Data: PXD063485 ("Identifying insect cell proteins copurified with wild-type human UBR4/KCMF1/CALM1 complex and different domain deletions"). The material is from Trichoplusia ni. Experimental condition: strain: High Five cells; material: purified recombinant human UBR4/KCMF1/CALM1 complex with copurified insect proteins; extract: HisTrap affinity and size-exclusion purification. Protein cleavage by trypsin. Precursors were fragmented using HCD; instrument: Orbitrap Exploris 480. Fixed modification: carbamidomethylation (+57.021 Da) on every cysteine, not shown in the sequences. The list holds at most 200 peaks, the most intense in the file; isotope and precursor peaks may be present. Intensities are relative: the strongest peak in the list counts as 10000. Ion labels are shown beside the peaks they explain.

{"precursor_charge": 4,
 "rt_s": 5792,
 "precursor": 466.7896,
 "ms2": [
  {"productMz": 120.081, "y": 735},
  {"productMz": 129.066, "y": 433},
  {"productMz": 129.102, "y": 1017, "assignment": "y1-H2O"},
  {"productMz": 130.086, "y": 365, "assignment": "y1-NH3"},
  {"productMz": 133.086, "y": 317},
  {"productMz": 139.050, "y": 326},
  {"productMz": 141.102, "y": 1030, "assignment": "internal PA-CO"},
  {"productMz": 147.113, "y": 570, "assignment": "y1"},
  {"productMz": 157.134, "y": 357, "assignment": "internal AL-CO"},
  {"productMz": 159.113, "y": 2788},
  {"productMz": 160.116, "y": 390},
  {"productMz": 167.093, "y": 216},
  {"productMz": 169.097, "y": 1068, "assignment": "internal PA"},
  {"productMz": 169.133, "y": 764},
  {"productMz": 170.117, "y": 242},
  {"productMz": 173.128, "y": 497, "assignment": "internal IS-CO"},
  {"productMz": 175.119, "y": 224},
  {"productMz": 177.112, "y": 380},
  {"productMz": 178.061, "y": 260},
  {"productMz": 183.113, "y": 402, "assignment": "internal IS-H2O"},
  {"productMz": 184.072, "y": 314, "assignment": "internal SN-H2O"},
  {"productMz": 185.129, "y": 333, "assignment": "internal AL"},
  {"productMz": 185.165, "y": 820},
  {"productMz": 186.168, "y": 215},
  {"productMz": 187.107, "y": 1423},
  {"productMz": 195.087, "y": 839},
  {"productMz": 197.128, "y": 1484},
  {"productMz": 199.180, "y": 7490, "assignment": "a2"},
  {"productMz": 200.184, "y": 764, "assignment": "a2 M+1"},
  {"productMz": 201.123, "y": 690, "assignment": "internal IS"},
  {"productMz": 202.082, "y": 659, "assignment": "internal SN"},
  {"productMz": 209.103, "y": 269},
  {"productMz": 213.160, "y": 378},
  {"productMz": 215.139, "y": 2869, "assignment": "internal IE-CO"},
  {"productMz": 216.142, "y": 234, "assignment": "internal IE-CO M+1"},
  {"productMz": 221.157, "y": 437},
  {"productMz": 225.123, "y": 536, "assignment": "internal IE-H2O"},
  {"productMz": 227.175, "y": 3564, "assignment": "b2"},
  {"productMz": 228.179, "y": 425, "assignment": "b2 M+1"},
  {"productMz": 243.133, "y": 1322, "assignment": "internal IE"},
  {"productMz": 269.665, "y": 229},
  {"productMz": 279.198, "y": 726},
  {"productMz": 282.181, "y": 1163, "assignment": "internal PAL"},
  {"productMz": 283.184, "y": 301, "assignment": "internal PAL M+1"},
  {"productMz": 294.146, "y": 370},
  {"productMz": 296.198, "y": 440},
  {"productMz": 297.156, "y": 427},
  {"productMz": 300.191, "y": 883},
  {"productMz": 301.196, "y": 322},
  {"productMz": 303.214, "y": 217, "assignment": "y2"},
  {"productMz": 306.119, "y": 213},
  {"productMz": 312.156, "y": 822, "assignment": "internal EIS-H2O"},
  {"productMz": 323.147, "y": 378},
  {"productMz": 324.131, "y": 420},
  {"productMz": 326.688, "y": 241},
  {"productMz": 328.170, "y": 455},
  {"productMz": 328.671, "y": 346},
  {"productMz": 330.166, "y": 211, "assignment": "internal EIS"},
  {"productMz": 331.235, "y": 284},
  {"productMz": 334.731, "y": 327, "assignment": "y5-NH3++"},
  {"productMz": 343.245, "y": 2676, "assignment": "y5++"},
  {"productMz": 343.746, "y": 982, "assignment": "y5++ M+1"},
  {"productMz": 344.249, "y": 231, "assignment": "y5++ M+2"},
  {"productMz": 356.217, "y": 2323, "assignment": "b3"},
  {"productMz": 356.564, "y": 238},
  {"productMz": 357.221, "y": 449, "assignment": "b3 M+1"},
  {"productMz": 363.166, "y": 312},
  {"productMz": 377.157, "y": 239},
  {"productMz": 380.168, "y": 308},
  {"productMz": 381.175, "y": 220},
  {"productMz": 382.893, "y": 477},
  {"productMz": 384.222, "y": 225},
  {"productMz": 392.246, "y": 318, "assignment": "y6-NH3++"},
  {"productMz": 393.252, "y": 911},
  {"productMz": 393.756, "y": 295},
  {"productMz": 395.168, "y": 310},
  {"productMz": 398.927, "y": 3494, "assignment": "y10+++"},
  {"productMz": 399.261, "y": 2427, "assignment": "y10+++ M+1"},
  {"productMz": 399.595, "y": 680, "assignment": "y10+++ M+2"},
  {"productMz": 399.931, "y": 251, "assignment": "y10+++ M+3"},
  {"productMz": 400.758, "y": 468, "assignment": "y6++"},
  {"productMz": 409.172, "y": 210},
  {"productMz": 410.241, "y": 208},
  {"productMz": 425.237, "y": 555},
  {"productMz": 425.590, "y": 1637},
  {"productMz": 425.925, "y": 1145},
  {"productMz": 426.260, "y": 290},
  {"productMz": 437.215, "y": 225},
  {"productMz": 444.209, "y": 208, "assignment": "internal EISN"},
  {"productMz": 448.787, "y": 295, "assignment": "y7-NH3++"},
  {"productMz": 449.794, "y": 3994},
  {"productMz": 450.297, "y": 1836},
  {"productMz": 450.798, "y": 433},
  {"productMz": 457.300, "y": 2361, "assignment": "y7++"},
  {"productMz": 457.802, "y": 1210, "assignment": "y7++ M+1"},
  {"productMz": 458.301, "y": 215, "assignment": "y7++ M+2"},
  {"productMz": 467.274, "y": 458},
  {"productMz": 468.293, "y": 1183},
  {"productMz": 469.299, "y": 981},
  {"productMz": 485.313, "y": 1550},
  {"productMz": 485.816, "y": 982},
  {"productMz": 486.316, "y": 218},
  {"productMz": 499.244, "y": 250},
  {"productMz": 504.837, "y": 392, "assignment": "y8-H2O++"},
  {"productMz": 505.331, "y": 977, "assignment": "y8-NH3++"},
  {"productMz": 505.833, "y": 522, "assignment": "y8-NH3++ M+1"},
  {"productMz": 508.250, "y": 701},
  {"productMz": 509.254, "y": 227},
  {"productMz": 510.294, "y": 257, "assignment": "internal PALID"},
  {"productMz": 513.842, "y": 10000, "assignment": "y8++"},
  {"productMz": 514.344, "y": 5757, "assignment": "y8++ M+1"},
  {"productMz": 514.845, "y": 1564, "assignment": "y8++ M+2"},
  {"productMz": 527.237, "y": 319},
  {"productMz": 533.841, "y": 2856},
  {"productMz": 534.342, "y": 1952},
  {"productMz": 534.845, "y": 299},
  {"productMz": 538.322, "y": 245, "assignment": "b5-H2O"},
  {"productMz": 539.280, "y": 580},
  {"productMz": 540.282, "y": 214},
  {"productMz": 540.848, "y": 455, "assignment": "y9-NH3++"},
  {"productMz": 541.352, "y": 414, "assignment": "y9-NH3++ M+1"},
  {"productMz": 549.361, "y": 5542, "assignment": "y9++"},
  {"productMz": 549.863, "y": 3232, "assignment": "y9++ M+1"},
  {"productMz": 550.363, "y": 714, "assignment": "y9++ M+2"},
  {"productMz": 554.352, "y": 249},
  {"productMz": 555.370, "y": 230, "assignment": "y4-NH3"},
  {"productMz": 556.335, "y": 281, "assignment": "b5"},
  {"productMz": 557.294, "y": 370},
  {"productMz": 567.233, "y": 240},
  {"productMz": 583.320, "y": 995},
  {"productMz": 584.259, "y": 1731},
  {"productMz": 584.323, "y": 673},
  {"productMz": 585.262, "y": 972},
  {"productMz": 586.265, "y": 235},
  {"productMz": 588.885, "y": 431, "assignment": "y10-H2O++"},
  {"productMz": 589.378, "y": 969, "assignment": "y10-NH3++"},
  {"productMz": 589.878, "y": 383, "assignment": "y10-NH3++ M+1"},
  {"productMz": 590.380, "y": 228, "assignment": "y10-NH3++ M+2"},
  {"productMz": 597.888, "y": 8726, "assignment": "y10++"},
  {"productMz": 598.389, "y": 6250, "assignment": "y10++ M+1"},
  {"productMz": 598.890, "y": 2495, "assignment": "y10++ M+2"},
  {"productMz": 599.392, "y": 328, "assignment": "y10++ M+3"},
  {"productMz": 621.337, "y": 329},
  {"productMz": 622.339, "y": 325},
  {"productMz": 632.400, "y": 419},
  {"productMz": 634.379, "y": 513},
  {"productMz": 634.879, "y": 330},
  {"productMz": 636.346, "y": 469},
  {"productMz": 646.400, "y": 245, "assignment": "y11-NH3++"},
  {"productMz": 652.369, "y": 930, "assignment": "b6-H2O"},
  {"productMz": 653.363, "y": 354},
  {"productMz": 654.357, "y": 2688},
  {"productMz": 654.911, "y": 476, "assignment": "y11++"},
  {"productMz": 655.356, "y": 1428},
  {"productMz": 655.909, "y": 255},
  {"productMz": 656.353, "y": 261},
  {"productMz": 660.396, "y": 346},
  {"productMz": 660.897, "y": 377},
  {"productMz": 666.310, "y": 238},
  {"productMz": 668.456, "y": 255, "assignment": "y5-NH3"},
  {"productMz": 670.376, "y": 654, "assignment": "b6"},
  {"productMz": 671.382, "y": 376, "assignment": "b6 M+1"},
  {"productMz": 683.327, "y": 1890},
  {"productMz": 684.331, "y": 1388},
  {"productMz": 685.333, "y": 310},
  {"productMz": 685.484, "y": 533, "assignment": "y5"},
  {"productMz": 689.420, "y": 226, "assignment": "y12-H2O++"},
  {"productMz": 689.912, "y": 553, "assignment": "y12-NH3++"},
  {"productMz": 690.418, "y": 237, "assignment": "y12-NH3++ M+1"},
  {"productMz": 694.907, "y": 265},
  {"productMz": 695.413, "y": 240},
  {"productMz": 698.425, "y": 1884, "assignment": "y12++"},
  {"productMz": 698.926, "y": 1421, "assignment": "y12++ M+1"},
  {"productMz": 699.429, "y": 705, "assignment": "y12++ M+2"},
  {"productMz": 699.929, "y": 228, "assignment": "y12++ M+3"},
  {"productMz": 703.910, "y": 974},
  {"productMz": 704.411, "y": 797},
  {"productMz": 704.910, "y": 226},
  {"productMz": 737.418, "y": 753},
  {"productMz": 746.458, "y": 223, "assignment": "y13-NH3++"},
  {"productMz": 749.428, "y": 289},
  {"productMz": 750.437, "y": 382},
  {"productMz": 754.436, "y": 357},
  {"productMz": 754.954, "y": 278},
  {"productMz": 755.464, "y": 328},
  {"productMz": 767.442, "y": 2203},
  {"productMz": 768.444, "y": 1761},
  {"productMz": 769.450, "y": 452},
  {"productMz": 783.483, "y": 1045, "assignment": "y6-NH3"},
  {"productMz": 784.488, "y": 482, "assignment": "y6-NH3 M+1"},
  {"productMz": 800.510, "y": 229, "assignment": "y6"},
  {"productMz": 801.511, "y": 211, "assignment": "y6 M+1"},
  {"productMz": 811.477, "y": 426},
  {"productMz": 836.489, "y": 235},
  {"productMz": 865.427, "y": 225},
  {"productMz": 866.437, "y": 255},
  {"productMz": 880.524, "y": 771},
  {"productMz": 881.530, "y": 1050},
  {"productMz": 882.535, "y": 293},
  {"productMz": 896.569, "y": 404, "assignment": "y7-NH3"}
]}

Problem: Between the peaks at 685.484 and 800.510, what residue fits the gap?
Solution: The step is 115.026; aspartate (D) has residue mass 115.027 and matches it.

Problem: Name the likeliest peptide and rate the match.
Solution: LIEISNPALIDLIRRK
Estimated confidence: 99%